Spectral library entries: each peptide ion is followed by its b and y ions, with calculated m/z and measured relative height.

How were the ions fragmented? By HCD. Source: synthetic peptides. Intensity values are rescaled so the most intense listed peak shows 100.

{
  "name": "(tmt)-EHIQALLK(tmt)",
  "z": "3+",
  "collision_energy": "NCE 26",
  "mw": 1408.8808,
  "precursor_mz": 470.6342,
  "ms2": [[404.729,100,"b5++"],[369.211,86,"b4++"],[489.360,73,"y2"],[496.272,54,"b2"],[376.276,49,"y1"],[673.481,44,"y4"],[602.444,34,"y3"],[609.356,32,"b3"],[461.271,21,"b6++"],[305.182,8,"b3++"],[801.540,7,"y5"],[248.639,5,"b2++"],[808.451,5,"b5"],[359.213,4,"b1"],[401.273,3,"y5++"],[737.414,3,"b4"],[245.184,2,"y2++"],[301.726,2,"y3++"],[517.813,2,"b7++"],[457.815,1,"y6++"],[921.536,1,"b6"]]
}

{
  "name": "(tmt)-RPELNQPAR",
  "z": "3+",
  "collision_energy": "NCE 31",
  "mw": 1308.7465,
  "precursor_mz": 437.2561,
  "ms2": [[484.280,100,"b6++"],[175.119,58,"y1"],[343.209,51,"y3"],[568.325,44,"b8++"],[420.250,30,"b5++"],[306.687,28,"b3++"],[585.310,24,"y5"],[532.806,23,"b7++"],[471.267,16,"y4"],[193.639,11,"b1++"],[698.394,10,"y6"],[924.490,10,"y8"],[839.494,7,"b5"],[967.552,6,"b6"],[246.156,5,"y2"],[363.229,5,"b4++"],[172.108,4,"y3++"],[462.749,4,"y8++"],[386.271,1,"b1"],[612.367,1,"b3"],[725.451,1,"b4"]]
}

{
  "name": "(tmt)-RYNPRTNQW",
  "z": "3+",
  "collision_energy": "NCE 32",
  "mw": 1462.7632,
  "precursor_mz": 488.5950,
  "ms2": [[566.315,100,"b7++"],[630.344,68,"b8++"],[205.097,40,"y1"],[509.293,23,"b6++"],[332.192,18,"b3++"],[193.639,14,"b1++"],[458.769,12,"b5++"],[801.400,12,"y6"],[663.378,7,"b3"],[915.443,7,"y7"],[386.271,5,"b1"],[1078.506,5,"y8"],[275.171,4,"b2++"],[380.719,4,"b4++"]]
}

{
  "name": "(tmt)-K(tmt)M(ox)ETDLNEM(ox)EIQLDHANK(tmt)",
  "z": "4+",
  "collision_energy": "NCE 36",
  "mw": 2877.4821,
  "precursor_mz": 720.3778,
  "ms2": [[561.356,100,"y3"],[490.319,75,"y2"],[698.415,57,"y4"],[718.379,56,"b8++"],[813.442,50,"y5"],[349.711,46,"y4++"],[653.857,38,"b7++"],[540.294,35,"b5++"],[856.418,35,"b10++"],[926.526,27,"y6"],[376.276,21,"y1"],[791.896,19,"b9++"],[596.836,16,"b6++"],[912.960,14,"b11++"],[407.224,12,"y5++"],[1054.584,12,"y7"],[463.766,10,"y6++"],[584.338,10,"y8++"],[527.796,7,"y7++"],[976.989,5,"b12++"],[432.257,4,"b3++"],[648.859,4,"y9++"],[294.218,3,"b1++"],[587.428,3,"b1"],[722.377,3,"y10++"],[1079.581,3,"b5"],[1091.045,3,"b14++"],[1167.668,3,"y8"],[482.781,2,"b4++"],[773.385,2,"b15+++"],[843.920,2,"y12++"],[900.462,2,"y13++"],[957.975,2,"y14++"],[367.735,1,"b2++"]]
}

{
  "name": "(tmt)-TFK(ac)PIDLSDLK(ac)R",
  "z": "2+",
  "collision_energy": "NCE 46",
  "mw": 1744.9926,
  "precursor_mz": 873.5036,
  "ms2": [[458.309,100,"y3"],[175.119,98,"y1"],[331.218,95,"b1"],[648.392,68,"b3"],[773.452,60,"y6"],[478.286,51,"b2"],[345.224,18,"y2"],[1098.615,17,"y9"],[973.556,15,"b6"],[888.479,9,"y7"],[660.367,8,"y5"],[573.336,6,"y4"],[858.529,5,"b5"],[745.445,3,"b4"],[1001.563,3,"y8"],[1288.699,3,"b9"]]
}

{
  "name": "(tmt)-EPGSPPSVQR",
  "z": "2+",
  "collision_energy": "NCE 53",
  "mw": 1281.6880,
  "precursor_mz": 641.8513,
  "ms2": [[359.213,100,"b1"],[175.119,76,"y1"],[600.319,48,"b4"],[513.287,23,"b3"],[683.383,17,"y6"],[924.490,17,"y9"],[303.178,14,"y2"],[586.331,14,"y5"],[402.246,8,"y3"],[456.266,8,"b2"],[489.278,4,"y4"],[827.437,4,"y8"],[770.416,3,"y7"],[293.669,2,"y5++"],[881.457,1,"b7"]]
}